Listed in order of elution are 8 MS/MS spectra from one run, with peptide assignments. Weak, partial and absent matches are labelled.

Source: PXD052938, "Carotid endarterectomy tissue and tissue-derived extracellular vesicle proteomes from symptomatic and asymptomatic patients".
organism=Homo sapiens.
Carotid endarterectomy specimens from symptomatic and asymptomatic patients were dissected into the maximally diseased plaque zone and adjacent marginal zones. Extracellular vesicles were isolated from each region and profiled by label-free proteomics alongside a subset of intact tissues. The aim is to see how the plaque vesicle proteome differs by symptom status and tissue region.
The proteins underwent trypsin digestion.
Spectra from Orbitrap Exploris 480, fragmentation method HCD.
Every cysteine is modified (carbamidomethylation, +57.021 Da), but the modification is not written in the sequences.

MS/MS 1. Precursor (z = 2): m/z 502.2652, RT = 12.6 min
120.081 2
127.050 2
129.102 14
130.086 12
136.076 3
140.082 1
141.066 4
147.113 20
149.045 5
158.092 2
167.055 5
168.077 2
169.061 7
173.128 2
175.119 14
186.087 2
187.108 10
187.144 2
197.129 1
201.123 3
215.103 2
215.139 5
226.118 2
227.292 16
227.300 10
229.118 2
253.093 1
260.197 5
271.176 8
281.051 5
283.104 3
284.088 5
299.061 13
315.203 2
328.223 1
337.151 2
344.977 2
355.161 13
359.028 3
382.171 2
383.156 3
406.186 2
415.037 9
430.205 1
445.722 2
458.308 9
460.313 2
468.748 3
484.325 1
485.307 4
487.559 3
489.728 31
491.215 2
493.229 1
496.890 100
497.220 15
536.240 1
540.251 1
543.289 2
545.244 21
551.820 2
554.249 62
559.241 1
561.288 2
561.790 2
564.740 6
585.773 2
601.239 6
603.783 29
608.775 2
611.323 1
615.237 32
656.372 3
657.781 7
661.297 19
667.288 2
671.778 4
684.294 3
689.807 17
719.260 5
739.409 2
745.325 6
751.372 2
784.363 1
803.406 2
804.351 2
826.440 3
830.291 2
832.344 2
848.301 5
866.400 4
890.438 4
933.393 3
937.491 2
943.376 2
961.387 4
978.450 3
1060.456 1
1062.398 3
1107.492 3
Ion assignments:
  147.11 y1
  315.20 y3
  543.29 y5
  656.37 y6
  803.41 y7
  890.44 y8
  445.72 y8²⁺
  201.12 b2
  129.10 y1-H2O
  130.09 y1-NH3
  739.41 y7-CH4SO
  826.44 y8-CH4SO
  173.13 a2
Candidate sequences:
  ISM[Oxidation]INNPAK	90%
Formula: C42H74N12O14S; Monoisotopic mass: 1002.5168 Da; Neutral mass: 1002.516 Da

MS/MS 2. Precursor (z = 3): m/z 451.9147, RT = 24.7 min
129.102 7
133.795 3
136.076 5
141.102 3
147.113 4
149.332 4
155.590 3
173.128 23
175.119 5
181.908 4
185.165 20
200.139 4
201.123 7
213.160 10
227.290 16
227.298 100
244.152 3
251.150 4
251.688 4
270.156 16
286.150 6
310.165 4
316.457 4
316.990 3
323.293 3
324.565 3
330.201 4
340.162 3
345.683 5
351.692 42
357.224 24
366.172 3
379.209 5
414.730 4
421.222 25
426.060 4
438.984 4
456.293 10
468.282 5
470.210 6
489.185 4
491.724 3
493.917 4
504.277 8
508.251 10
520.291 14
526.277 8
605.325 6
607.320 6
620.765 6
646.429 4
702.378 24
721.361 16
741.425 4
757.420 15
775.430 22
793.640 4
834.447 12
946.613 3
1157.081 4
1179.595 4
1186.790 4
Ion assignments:
  175.12 y1
  421.22 y3
  520.29 y4
  251.15 b2
  379.21 b3
  508.25 b4
  607.32 b5
  721.36 b6
  834.45 b7
  357.22 y3-CH4SO
  456.29 y4-CH4SO
Candidate sequences:
  LHQEVNLVVM[Oxidation]R	99%
Formula: C58H100N18O17S; Monoisotopic mass: 1352.7235 Da; Neutral mass: 1352.722 Da

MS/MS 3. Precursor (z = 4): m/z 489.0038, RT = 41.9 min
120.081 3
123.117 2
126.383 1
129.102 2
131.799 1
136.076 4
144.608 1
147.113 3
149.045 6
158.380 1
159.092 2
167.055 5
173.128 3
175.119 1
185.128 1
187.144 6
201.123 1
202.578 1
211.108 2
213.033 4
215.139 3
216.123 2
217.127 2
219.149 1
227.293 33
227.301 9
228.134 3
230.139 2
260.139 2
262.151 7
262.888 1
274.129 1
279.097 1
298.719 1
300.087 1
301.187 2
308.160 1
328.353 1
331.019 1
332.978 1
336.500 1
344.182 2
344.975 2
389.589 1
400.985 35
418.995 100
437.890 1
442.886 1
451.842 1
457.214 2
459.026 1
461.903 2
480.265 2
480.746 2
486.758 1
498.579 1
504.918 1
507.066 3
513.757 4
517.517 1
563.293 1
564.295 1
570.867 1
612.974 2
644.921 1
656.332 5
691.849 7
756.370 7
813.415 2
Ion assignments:
  175.12 y1
  262.15 y2
  457.21 y8²⁺
  513.76 y9²⁺
  563.29 y10²⁺
  656.33 y11²⁺
  437.89 y11³⁺
  691.85 y12²⁺
  756.37 y13²⁺
  228.13 b2
  211.11 b2-NH3
  301.19 a3
  159.09 imm(W)
Candidate sequences:
  VQTLEAWVIHGGREDSR	90%
Formula: C84H133N27O27; Monoisotopic mass: 1951.9864 Da; Neutral mass: 1951.986 Da

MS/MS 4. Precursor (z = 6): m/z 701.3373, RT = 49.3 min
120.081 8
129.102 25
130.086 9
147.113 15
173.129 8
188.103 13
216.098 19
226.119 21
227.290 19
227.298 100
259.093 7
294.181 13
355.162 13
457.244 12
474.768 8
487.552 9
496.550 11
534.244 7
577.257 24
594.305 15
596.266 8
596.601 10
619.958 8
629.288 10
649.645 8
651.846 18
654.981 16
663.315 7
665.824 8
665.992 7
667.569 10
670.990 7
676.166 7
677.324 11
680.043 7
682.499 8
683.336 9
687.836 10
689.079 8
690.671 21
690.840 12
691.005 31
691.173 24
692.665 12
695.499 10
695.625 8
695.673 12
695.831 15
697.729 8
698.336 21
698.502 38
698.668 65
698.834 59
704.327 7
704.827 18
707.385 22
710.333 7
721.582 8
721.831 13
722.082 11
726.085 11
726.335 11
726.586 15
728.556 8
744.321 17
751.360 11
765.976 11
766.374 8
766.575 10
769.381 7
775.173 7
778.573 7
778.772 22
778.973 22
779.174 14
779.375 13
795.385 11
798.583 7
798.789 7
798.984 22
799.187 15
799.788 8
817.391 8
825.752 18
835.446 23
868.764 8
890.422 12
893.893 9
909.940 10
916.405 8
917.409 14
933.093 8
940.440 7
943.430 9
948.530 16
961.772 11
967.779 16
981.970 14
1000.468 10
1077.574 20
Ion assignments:
  147.11 y1
  294.18 y2
  457.24 y3
  594.31 y4
  707.39 y5
  835.45 y6
  948.53 y7
  474.77 y7²⁺
  1077.57 y8
  651.85 y10²⁺
  981.97 y16²⁺
  654.98 y16³⁺
  216.10 b2
  744.32 b12²⁺
  496.55 b12³⁺
  534.24 b13³⁺
  577.26 b14³⁺
  893.89 b15²⁺
  596.27 b15³⁺
  943.43 b16²⁺
  629.29 b16³⁺
  967.78 b25³⁺
  129.10 y1-H2O
  130.09 y1-NH3
  188.10 a2
  690.67 parent-CH4SO⁶⁺
  698.34 parent-H2O⁶⁺
  698.50 parent-NH3⁶⁺
  355.16 int(PQE)
  120.08 imm(F)
  596.60 b15³⁺ iso1
  690.84 parent-CH4SO⁶⁺ iso1
  691.01 parent-CH4SO⁶⁺ iso2
  691.17 parent-CH4SO⁶⁺ iso3
  698.67 parent-NH3⁶⁺ iso1
  698.83 parent-NH3⁶⁺ iso2
Candidate sequences:
  NTVHDQEHIM[Oxidation]EHLEGVINKPEAEM[Oxidation]SPQELQLHYFK	90%
Formula: C183H280N50O60S2; Monoisotopic mass: 4201.9837 Da; Neutral mass: 4201.980 Da

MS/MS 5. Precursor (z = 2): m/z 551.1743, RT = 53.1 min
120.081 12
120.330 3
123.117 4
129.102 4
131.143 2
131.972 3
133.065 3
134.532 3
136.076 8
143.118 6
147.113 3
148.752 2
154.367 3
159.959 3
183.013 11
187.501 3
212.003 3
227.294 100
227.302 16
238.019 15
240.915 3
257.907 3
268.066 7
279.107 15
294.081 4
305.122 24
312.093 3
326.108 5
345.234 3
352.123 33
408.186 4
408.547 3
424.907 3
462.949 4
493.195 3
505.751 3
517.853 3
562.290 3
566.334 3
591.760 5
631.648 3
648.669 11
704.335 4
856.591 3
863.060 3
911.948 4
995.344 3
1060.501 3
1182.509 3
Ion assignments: no ion series assigned
Candidate sequences: none found
Neutral mass: 1100.334 Da

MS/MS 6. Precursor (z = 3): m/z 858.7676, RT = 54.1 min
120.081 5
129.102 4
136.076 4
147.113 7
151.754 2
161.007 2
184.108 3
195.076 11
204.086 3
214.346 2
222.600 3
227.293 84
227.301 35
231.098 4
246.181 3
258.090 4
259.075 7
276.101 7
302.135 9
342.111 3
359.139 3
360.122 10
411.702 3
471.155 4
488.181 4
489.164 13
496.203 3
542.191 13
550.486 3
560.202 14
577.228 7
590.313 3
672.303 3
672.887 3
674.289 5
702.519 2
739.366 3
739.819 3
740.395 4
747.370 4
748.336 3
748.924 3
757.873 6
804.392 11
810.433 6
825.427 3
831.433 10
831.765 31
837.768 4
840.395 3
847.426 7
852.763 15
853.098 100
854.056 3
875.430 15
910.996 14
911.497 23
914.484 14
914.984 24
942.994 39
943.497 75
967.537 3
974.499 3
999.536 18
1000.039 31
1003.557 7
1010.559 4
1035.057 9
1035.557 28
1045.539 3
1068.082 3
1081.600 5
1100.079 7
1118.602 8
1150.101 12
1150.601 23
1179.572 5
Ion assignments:
  147.11 y1
  246.18 y2
  747.37 y6
  804.39 y7
  875.43 y8
  974.50 y9
  1045.54 y10
  942.99 y18²⁺
  999.54 y19²⁺
  1035.06 y20²⁺
  1150.10 y22²⁺
  276.10 b2
  577.23 b5
  129.10 y1-H2O
  740.40 y7-CH4SO
  911.00 y18-CH4SO²⁺
  967.54 y19-CH4SO²⁺
  258.09 b2-H2O
  259.08 b2-NH3
  359.14 b3-H2O
  360.12 b3-NH3
  488.18 b4-H2O
  489.16 b4-NH3
  560.20 b5-NH3
  672.30 b6-H2O
  852.76 parent-H2O³⁺
  853.10 parent-NH3³⁺
  302.14 int(TEA)
  911.50 y18-CH4SO²⁺ iso1
  943.50 y18²⁺ iso1
  1000.04 y19²⁺ iso1
  1150.60 y22²⁺ iso1
Candidate sequences:
  QM[Oxidation]TEAIGPSTIRDLAVAGPEM[Oxidation]QVK	90%
Formula: C108H184N30O38S2; Monoisotopic mass: 2573.2829 Da; Neutral mass: 2573.281 Da

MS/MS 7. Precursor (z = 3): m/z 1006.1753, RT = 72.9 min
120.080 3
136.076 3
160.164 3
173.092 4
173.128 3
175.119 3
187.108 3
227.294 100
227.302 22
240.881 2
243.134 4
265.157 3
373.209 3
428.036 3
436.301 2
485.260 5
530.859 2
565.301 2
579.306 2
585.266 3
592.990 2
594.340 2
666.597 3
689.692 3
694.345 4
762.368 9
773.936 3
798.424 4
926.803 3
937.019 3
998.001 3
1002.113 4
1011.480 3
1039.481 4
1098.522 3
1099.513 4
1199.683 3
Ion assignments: no ion series assigned
Candidate sequences: unidentified
Neutral mass: 3015.504 Da

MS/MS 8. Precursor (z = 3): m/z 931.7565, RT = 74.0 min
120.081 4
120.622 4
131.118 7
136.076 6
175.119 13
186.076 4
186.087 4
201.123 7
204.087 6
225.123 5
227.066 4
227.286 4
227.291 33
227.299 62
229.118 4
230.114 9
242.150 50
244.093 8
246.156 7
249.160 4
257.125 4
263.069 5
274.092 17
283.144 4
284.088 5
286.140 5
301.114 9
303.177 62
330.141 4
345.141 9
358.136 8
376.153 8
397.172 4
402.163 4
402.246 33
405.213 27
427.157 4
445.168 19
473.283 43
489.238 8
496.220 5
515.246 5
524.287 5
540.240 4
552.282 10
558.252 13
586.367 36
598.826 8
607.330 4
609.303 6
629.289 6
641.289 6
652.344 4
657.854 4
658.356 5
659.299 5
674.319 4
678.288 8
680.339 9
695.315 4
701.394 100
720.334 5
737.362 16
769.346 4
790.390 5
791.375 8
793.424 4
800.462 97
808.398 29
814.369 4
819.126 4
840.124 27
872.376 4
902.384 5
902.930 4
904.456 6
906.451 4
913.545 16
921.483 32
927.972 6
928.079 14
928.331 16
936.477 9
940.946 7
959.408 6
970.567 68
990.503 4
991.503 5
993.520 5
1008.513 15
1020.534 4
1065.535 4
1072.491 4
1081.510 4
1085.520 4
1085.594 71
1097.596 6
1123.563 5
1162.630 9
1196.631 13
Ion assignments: no ion series assigned
Candidate sequences: unidentified
Neutral mass: 2792.248 Da
Seems to contain ions of: LQYFGQALSGGQDLTQDGLVDLAVGAR (3+), giving y1 175.12, b2 242.15, y2 246.16, y3 303.18, y4 402.25, b3 405.21, y5 473.28, b4 552.28, y6 586.37, b5 609.30, y7 701.39, b6 737.36, y8 800.46, b7 808.40, y9 913.55, b8 921.48, y10 970.57, b9 1008.51, b10 1065.54, y11 1085.59